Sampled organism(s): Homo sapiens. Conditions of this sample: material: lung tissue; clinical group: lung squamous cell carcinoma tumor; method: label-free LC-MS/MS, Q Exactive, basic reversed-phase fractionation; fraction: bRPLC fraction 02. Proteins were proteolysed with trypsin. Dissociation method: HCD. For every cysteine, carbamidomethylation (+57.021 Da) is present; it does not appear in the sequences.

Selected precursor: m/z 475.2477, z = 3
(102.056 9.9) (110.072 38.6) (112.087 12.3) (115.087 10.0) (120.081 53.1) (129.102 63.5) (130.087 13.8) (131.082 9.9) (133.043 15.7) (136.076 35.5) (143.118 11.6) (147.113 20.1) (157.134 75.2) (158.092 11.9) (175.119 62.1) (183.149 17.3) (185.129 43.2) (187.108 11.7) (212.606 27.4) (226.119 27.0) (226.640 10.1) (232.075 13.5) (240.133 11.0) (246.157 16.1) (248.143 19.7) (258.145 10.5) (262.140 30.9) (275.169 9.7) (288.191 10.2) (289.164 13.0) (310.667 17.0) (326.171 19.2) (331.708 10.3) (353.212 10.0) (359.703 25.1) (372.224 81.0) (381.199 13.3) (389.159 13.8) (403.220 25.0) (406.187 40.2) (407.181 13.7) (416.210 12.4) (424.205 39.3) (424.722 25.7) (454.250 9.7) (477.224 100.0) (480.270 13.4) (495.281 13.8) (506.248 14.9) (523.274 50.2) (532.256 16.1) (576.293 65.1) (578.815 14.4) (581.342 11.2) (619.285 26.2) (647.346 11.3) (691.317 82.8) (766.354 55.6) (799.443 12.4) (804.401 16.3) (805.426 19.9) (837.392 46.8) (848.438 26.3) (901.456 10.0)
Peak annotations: y1+ 175.119 | y2+ 246.157 | y3+ 406.187 | y4+ 477.224 | y5+ 576.293 | y6+ 691.317 | y7+ 804.401 | y8+ 901.456 | y10++ 578.815 | y11++ 647.346 | b3+ 424.205 | b3++ 212.606 | b4+ 523.274 | b4++ 262.140 | b5++ 310.667 | b7+ 848.438 | b7++ 424.722 | y1-NH3+ 158.092 | y3-NH3+ 389.159 | b3-NH3+ 407.181 | b4-NH3+ 506.248 | b7-NH3++ 416.210 | a4+ 495.281 | internal AC 232.075 | internal PLD 326.171 | immonium H 110.072 | immonium R-NH3 112.087 | immonium C(cam) 133.043
Candidates:
- [Carbamyl]-SHRVPLDVACAR 0.99
Monoisotopic mass: 1422.7150 Da
Precursor mass error: +4.4 ppm
Matched intensity: 49%
From protein: Plectin (PLEC, Q15149)
Location: 3286-3297
Order not fixed by the main ion series: none